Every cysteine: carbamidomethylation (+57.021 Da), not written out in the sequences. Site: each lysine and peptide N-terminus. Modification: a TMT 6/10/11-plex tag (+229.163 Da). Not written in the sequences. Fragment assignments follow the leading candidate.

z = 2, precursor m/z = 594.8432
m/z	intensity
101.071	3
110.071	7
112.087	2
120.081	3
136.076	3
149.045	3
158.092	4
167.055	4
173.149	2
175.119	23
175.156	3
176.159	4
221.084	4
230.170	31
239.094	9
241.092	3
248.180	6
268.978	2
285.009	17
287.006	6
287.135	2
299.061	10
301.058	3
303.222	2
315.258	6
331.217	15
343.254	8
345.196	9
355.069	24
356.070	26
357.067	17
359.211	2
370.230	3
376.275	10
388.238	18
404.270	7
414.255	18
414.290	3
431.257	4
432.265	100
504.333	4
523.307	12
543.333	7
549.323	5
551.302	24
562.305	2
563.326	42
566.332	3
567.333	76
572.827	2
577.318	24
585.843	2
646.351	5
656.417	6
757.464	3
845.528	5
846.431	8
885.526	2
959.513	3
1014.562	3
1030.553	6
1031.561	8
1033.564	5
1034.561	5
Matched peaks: 175.119 -> y1 +R, 646.351 -> y5, 846.431 -> y7 +AE, 343.254 -> b1 +I, 414.290 -> b2 +A, 543.333 -> b3 +E, 656.417 -> b4 +L, 757.464 -> b5 +T, 885.526 -> b6 +Q, 1014.562 -> b7 +E, 158.092 -> y1-NH3, 287.135 -> y2-NH3, 315.258 -> a1, 585.843 -> parent-H2O++, 101.071 -> imm. Q, 112.087 -> imm. R-NH3, 230.170 -> cleaved tag
Possible peptides:
1. IAELTQER (fairly high, 85%)
Modified residues: only the fixed ones; Monoisotopic mass: 1187.6713 Da; Mass error: +0.5 ppm; Backbone bonds with an ion: 7 of 7; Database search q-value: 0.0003

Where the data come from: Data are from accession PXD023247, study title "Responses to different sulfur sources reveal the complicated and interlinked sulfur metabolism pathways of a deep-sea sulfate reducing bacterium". Sample species: Oceanidesulfovibrio marinus. The sample: run type: fraction series; strain: CS1; material: cells. Proteins were proteolysed with trypsin. MS instrument: Q Exactive Plus | fragmentation: HCD.